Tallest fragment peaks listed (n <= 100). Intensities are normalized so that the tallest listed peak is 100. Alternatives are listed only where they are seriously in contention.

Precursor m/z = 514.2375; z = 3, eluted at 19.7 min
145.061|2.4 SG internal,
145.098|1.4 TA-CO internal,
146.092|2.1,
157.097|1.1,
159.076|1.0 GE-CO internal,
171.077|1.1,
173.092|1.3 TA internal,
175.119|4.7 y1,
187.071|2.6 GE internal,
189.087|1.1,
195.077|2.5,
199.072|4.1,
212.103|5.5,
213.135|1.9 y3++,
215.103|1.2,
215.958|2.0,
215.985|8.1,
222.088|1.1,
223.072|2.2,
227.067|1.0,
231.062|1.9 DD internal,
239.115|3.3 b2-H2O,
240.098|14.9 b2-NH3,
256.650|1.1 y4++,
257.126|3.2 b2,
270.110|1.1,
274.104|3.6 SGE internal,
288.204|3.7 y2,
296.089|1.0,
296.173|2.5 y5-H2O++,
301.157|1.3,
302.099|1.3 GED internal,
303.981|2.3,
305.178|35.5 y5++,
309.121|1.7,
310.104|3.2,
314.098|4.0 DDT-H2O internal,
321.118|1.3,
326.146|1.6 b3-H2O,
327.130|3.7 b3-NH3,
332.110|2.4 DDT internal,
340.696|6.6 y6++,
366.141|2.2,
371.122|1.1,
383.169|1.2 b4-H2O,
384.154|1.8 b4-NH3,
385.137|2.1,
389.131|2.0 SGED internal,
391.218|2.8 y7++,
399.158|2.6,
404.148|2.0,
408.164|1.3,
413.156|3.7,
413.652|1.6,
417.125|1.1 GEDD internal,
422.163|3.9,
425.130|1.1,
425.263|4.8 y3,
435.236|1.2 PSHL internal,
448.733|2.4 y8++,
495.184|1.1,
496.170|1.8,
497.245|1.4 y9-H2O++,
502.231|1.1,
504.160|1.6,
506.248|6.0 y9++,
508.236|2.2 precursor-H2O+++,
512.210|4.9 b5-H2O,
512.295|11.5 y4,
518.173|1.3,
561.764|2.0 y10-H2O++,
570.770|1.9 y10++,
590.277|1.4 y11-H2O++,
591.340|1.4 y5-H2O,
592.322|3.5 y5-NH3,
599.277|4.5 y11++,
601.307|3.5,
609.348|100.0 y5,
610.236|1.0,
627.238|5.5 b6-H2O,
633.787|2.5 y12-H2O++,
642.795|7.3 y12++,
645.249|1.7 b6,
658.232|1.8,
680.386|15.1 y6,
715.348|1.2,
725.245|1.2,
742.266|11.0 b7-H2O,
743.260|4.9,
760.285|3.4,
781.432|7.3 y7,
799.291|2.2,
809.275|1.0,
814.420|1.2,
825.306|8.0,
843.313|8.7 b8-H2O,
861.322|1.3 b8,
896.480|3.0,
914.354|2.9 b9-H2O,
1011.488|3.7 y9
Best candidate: QQSGEDDTAPSHLR
How sure: 0.99
Calculated mass: 1539.6914 Da
Error: -0.4 ppm
Share of listed intensity explained: 76%
Backbone bonds with an ion: 12 of 13
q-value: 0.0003
Source protein: P-type phospholipid transporter (abca4b, F1R045)
Observed mass: 1539.691 Da
Residues the ladder does not order: none

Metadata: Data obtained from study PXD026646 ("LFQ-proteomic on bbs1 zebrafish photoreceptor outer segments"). Organism(s): Danio rerio. Recorded for this sample: material: photoreceptor outer segments (retina); genotype: wild type sibling; time: adult, 5 months; extract: sucrose gradient enriched outer segments. The protease used was trypsin. Instrument used: Q Exactive HF. Fragmentation used: HCD.